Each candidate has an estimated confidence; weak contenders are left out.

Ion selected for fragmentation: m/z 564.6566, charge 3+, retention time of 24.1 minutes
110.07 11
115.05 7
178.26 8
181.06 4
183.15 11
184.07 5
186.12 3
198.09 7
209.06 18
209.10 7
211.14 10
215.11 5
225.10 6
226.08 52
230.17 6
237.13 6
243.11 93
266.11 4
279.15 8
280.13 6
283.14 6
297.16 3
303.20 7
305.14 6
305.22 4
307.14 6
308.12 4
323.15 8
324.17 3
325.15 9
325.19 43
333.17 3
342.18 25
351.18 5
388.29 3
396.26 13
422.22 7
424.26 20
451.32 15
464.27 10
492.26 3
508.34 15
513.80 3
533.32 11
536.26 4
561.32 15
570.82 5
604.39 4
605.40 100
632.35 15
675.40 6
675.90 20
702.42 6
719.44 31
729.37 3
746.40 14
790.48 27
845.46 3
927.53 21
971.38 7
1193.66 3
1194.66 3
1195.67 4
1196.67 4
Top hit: NQVPINVHANPGK[+304.2071]
Match confidence: 0.99
Modifications: a TMTpro tag on K13 | Calculated monoisotopic mass: 1690.9439 Da | Share of listed intensity explained: 77% | Backbone bonds with an ion: 10 of 12 | Protein: Myomesin-1 (Myom1, Q62234) | Residues the ladder does not order: N1-Q2, P4-I5
Explained peaks:
605.40 y3
243.11 b2
226.08 b2-NH3
325.19 int QVP
719.44 y4
790.48 y5
342.18 b3
927.53 y6
675.90 y10++
424.26 int VPIN
632.35 int PINVHA
451.32 y1
561.32 int PINVH
508.34 y2
110.07 imm. H
183.15 int PI-CO
211.14 int PI
464.27 y6++
325.15 b3-NH3
323.15 int HAN
209.10 int HA
422.22 int NVHA
303.20 y3++
237.13 int VH
225.10 b2-H2O
283.14 int ANP
702.42 y4-NH3
351.18 int NVH
570.82 y8++
215.11 a2
305.22 whole tag
324.17 b3-H2O
513.80 y7++

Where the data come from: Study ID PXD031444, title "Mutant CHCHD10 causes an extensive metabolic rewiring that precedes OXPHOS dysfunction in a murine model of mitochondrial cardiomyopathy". Sample origin: Mus musculus. Conditions of this sample: material: heart. Proteins were subjected to digestion with trypsin. Acquired on Orbitrap Fusion Lumos with HCD.